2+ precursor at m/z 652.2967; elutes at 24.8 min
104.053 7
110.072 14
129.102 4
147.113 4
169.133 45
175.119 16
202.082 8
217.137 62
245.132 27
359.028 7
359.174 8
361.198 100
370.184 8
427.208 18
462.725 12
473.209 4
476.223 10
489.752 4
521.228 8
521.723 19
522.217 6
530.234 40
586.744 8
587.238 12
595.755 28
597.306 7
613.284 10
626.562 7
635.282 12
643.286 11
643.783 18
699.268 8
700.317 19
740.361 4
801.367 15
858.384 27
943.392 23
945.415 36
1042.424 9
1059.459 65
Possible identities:
1. LMNSGTSHDWR - 0.99
Mods: none
Elemental formula: C54H82N18O18S
Calculated mass: 1302.5775 Da
Matched intensity: 79%
Protein's organism: Homo sapiens
Observed mass: 1302.579 Da
Stretches of unproven order: none
Annotation:
- y1, 175.119
- y2, 361.198
- y3, 476.223
- y4, 613.284
- y5, 700.317
- y6, 801.367
- y7, 858.384
- y8, 945.415
- y8++, 473.209
- y9, 1059.459
- y9++, 530.234
- y10++, 595.755
- b2, 245.132
- b3, 359.174
- b9, 943.392
- y9-NH3, 1042.424
- y9-H2O++, 521.228
- y9-NH3++, 521.723
- y10-H2O++, 586.744
- a2, 217.137
- precursor-H2O++, 643.286
- precursor-NH3++, 643.783
- internal NS, 202.082
- immonium M, 104.053
- immonium H, 110.072

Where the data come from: The sample was sourced from Homo sapiens. The sample: strain: U2OS; treatment: hydroxyurea; time: 24 h; extract: His10-SUMO-2 conjugate purification (denaturing). Cleaved with trypsin. The fragmentation method was HCD.